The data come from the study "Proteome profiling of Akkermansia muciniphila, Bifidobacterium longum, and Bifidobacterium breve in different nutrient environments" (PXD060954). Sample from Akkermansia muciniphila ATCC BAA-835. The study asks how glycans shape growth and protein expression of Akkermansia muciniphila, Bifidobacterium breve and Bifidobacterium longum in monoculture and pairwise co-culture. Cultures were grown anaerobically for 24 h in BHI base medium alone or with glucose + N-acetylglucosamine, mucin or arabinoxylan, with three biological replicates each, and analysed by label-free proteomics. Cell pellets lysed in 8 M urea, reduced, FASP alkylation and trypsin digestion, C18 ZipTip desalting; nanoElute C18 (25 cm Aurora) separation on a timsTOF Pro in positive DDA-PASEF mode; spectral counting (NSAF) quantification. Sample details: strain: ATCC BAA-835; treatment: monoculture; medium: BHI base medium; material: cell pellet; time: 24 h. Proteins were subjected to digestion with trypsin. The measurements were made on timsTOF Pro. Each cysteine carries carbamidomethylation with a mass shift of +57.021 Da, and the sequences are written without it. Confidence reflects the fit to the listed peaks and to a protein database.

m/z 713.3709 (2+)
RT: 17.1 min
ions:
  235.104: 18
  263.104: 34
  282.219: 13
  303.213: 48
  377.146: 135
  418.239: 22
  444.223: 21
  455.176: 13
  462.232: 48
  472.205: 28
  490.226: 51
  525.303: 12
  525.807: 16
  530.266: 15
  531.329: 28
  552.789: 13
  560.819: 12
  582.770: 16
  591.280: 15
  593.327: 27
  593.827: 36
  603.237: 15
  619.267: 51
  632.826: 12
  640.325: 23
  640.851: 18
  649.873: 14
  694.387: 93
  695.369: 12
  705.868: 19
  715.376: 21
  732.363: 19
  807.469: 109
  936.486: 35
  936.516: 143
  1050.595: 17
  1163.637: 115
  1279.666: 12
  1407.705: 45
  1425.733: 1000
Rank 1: FDNLEIYIDKR [firm]
Modifications: none
Calculated monoisotopic mass: 1424.7300 Da
Precursor mass error: -1.9 ppm
Explained intensity: 83%
Bond coverage: 8 of 10
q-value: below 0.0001
Protein: Permease YjgP/YjgQ family protein (Amuc_0318, B2UMV4)
Location: 155-165
Taxon: Akkermansia muciniphila
Neutral mass: 1424.727 Da
Assignments:
a2 235.104
b2 263.104
y2 303.213
b3 377.146
y3 418.239
a4 462.232
DNLE internal 472.205
b4 490.226
y8²⁺ 525.303
y8²⁺ iso1 525.807
y4 531.329
a5 591.280
b5 619.267
y5 694.387
b6 732.363
y6 807.469
y7 936.516
y9 1163.637
precursor 1425.733